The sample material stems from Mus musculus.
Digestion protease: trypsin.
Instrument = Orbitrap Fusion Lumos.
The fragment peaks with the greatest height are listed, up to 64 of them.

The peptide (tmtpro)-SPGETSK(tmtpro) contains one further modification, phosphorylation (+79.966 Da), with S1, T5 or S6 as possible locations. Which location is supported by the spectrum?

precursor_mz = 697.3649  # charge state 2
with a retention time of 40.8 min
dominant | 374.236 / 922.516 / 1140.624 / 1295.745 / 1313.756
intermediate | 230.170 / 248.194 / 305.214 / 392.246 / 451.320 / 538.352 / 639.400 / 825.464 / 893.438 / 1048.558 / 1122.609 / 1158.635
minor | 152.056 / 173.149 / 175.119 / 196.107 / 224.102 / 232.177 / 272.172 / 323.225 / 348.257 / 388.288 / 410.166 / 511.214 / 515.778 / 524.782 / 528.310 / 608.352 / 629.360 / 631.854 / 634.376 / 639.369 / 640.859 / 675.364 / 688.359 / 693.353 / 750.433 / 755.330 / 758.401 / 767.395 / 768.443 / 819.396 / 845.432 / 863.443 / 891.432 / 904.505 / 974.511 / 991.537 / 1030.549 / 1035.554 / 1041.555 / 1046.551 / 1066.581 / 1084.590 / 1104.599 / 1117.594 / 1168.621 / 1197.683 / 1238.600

Judged by y3 at 639.400, y5 at 825.464 and y6 at 922.516, the fit is to S1 and not to T5. S1, not S6, is consistent with y2 at 538.352, y3 at 639.400 and y6 at 922.516. The residue carrying it is S1: (tmtpro)-S(ph)PGETSK(tmtpro).

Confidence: 0.99
Peak assignments: 922.516 y6, 639.400 y3, 538.352 y2, 305.214 cleaved tag, 451.320 y1, 825.464 y5, 904.505 y6-H2O, 768.443 y4, 758.401 b5-H3PO4, 845.432 b6-H3PO4, 688.359 p-H2O++, 528.310 b3-H3PO4, 755.330 b4, 750.433 y4-H2O